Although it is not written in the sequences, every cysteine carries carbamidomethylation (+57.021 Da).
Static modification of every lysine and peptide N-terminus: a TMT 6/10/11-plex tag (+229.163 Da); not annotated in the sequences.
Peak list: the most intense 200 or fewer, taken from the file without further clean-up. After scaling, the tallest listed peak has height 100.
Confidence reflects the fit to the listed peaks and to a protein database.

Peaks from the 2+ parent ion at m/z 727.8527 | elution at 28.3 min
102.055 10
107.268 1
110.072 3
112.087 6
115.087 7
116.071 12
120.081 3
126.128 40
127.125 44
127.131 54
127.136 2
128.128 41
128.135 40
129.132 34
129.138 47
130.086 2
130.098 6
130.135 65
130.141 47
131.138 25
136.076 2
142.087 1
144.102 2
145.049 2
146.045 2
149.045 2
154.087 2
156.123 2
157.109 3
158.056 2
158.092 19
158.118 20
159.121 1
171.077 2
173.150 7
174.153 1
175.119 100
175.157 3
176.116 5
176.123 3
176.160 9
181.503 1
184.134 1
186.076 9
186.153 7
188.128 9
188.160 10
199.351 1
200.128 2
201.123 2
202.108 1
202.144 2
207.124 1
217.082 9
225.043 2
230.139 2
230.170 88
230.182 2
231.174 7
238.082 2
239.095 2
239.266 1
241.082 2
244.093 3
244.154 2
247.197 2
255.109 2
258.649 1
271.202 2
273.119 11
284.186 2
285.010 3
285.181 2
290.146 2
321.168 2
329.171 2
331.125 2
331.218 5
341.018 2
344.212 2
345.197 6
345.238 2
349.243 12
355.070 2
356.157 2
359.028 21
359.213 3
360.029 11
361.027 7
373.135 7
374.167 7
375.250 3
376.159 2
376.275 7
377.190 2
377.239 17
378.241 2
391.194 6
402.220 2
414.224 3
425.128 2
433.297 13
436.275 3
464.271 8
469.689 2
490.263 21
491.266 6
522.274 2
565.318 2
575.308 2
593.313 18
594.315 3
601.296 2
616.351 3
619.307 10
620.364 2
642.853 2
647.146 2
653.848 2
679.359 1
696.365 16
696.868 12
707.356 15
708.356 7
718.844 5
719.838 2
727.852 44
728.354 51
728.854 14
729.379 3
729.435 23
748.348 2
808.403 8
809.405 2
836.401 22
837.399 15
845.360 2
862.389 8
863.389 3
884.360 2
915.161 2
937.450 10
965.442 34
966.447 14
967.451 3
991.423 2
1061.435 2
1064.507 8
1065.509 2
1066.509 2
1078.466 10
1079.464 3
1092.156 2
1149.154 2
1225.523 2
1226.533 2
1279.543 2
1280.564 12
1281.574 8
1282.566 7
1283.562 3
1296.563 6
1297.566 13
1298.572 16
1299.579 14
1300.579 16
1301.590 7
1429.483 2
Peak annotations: y1 175.12 | y2 290.15 | y3 391.19 | y4 490.26 | y5 619.31 | y6 748.35 | y7 862.39 | y9 1078.47 | b1 377.24 | b2 464.27 | b3 593.31 | b4 707.36 | b5 836.40 | b6 965.44 | b7 1064.51 | y1-H2O 157.11 | y1-NH3 158.09 | y2-NH3 273.12 | y3-NH3 374.17 | y5-H2O 601.30 | y7-NH3 845.36 | y9-NH3 1061.44 | b3-H2O 575.31 | a1 349.24 | a2 436.28 | a3 565.32 | a4 679.36 | a5 808.40 | a6 937.45 | p-H2O++ 718.84 | p++ 727.85 | int(VT) 201.12 | int(SE) 217.08 | int(EN) 244.09 | int(SEN) 331.13 | int(ENE) 373.14 | immonium E 102.06 | immonium R-NH3 112.09 | immonium F 120.08 | intact tag 230.17 | reporter ion 126.13 | reporter ion 127.13 | reporter ion 127.13 | reporter ion 127.14 | reporter ion 128.13 | reporter ion 128.14 | reporter ion 129.13 | reporter ion 129.14 | reporter ion 130.14 | reporter ion 130.14 | reporter ion 131.14 | y1 isotope 176.12 | intact tag isotope 231.17 | b1 isotope 378.24 | y4 isotope 491.27 | b3 isotope 594.32 | b4 isotope 708.36 | p++ isotope 728.35 | p++ 2nd isotope 728.85 | a5 isotope 809.41 | b5 isotope 837.40 | y7 isotope 863.39 | b6 isotope 966.45 | b6 2nd isotope 967.45 | b7 isotope 1065.51 | b7 2nd isotope 1066.51 | y9 isotope 1079.46
Putative peptide: FSENEEVTDR [confident]
Modified residues: only the fixed ones
Elemental formula: C58[13C]4H96N15[15N]O24
Mass error: +1.4 ppm
Matched intensity: 71%
Bond coverage: 9 of 9
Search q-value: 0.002
Protein: Sarcoplasmic/endoplasmic reticulum calcium ATPase 1 (Atp2a1, Q8R429)
Species: Mus musculus
Termini: one end was not made by the enzyme
Order taken from the database: none

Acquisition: Species of origin: Mus musculus. Experimental condition: strain: C57BL/6 background; material: tibialis anterior muscle; health: mixed: healthy and Duchenne muscular dystrophy models; time: 80 weeks of age; multiplexed genotypes: wild type, mdx, mdx52 (3 mice each); fraction: IEF fraction 18. enzyme=trypsin. The fragmentation method was HCD, and the measurements were made on Q Exactive.